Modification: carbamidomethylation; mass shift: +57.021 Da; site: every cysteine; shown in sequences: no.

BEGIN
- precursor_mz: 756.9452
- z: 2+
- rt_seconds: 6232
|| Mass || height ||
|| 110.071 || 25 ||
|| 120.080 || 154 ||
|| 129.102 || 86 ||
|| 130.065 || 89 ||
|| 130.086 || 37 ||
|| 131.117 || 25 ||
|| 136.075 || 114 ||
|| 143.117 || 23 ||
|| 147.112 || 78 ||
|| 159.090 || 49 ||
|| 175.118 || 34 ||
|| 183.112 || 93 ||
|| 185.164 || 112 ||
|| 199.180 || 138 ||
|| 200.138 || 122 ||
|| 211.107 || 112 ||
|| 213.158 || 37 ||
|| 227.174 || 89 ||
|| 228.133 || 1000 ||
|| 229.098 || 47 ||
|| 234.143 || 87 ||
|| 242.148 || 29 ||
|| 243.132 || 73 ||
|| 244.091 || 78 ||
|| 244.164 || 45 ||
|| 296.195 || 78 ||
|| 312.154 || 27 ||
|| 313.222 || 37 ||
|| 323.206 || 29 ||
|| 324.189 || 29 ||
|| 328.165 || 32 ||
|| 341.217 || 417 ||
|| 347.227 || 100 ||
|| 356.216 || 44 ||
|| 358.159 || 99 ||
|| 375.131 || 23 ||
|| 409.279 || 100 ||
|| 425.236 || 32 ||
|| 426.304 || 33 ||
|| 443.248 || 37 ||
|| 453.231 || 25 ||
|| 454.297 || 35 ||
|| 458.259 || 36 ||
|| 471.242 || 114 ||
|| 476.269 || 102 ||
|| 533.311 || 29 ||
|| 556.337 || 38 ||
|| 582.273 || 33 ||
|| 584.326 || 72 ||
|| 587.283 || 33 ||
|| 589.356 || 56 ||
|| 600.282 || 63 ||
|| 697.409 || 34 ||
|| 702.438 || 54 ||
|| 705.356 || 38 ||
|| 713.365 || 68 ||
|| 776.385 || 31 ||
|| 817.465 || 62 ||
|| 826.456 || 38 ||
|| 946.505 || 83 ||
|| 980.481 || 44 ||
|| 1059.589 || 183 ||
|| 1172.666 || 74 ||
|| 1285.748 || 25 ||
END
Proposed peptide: LNLILEDLLELSK
Reliability: 99%
Other contenders: n/a
Theoretical neutral mass: 1511.8811 Da | Share of listed intensity explained: 66% | Source protein: histidine kinase (NITMOv2_0714, A0A0K2G890) | Species: Nitrospira moscoviensis | Observed mass: 1511.876 Da
Interpreted peaks: [(129.102, "y1-H2O"), (130.086, "y1-NH3"), (147.112, "y1"), (199.180, "int LI-CO"), (200.138, "a2"), (211.107, "b2-NH3"), (227.174, "int LI"), (228.133, "b2"), (234.143, "y2"), (243.132, "int LE"), (313.222, "a3"), (323.206, "b3-H2O"), (324.189, "b3-NH3"), (341.217, "b3"), (347.227, "y3"), (356.216, "int ILE"), (358.159, "int LED"), (426.304, "a4"), (443.248, "int LELS"), (454.297, "b4"), (458.259, "y4-H2O"), (471.242, "int ILED"), (476.269, "y4"), (589.356, "y5"), (702.438, "y6"), (817.465, "y7"), (946.505, "y8"), (1059.589, "y9"), (1172.666, "y10"), (1285.748, "y11")]

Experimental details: The sample under study is from Nitrospira moscoviensis. Conditions of this sample: run type: fraction series; strain: M-1; genome: NZ_CP011801.1; material: cells; medium: NOB mineral salts medium with nitrite; setting: membrane bioreactor, steady state; extract: soluble protein fraction, high pH reversed-phase fractionated; fraction: high pH fraction 8. Digestion of the proteins employed trypsin. Instrument = Q Exactive.